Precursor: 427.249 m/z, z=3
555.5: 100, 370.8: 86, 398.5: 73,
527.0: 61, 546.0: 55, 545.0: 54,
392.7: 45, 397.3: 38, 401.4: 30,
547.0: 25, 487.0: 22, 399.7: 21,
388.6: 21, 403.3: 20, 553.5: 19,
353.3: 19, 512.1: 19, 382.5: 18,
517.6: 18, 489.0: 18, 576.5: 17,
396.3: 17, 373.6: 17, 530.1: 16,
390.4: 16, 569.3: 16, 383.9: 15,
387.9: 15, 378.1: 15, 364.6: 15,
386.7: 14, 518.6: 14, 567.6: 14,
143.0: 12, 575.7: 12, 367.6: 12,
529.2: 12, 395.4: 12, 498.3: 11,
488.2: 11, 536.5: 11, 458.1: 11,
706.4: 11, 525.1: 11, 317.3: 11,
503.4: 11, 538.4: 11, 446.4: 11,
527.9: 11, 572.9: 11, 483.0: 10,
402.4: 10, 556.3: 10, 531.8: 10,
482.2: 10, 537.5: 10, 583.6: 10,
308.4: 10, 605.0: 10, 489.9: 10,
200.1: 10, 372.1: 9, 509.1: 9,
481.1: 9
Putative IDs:
1. AVHILD[Carbamidomethyl]KEAVK: possible
2. AVHILDKE[Carbamidomethyl]AVK: unlikely
Too few site-determining ions to place the modification firmly.
Measured neutral mass: 1278.725 Da
Matched peaks, assuming the first:
555.5: 100 (y9++), 370.8: 86 (y9+++), 398.5: 73 (none),
527.0: 61 (none), 546.0: 55 (none), 545.0: 54 (none),
392.7: 45 (none), 397.3: 38 (none), 401.4: 30 (none),
547.0: 25 (none), 487.0: 22 (y8++), 399.7: 21 (none),
388.6: 21 (none), 403.3: 20 (none), 553.5: 19 (none),
353.3: 19 (none), 512.1: 19 (none), 382.5: 18 (none),
517.6: 18 (none), 489.0: 18 (none), 576.5: 17 (none),
396.3: 17 (none), 373.6: 17 (y6++), 530.1: 16 (none),
390.4: 16 (none), 569.3: 16 (none), 383.9: 15 (none),
387.9: 15 (none), 378.1: 15 (none), 364.6: 15 (none),
386.7: 14 (none), 518.6: 14 (none), 567.6: 14 (b10++),
143.0: 12 (none), 575.7: 12 (none), 367.6: 12 (none),
529.2: 12 (none), 395.4: 12 (none), 498.3: 11 (none),
488.2: 11 (none), 536.5: 11 (none), 458.1: 11 (none),
706.4: 11 (b6), 525.1: 11 (none), 317.3: 11 (y3),
503.4: 11 (none), 538.4: 11 (none), 446.4: 11 (y4),
527.9: 11 (none), 572.9: 11 (none), 483.0: 10 (none),
402.4: 10 (none), 556.3: 10 (none), 531.8: 10 (none),
482.2: 10 (none), 537.5: 10 (none), 583.6: 10 (none),
308.4: 10 (none), 605.0: 10 (y10++), 489.9: 10 (none),
200.1: 10 (none), 372.1: 9 (none), 509.1: 9 (none),
481.1: 9 (none)

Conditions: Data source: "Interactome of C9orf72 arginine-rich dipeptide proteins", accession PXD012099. Taxonomy: Drosophila melanogaster. Experimental condition: material: brain (adult neurons); genotype: elavGS-driven polyGR (90-100 repeats) with GSTAP tag; treatment: bait: polyGR; extract: tandem affinity purification (GSTAP). Peptides were produced with trypsin as the protease. For these measurements the instrument was LTQ Orbitrap Velos and fragmentation was done by CID. Expect fragment mass errors of up to 0.5 m/z.